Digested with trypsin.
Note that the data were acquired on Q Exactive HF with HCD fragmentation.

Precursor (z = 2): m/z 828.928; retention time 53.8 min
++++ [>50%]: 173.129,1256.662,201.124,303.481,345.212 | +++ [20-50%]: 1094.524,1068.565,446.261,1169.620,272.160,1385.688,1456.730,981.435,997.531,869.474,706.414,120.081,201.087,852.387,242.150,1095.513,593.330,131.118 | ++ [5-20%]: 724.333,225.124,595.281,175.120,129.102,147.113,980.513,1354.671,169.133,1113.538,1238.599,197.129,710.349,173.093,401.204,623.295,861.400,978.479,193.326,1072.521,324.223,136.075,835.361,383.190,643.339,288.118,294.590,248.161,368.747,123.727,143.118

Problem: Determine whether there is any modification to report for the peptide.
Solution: The answer is no.

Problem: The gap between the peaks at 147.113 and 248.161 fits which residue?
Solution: The observed gap, 101.048, agrees with the residue mass of threonine (T), 101.048.

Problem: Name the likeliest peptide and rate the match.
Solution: SLAESTAQYLFTPTK
Posterior probability: 0.99
Lower-ranked matches: none close

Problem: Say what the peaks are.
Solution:
ion	m/z
y1	147.113
y2	248.161
y3	345.212
y4	446.261
y5	593.330
y6	706.414
y7	869.474
y8	997.531
y9	1068.565
y10	1169.620
y11	1256.662
y12	1385.688
y13	1456.730
b2	201.124
b3	272.160
b4	401.204
y1-H2O	129.102
y8-NH3	980.513
b4-H2O	383.190
a2	173.129
TA internal	173.093
AE internal	201.087
AES internal	288.118
immonium F	120.081
immonium Y	136.075

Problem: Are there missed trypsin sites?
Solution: No missed sites.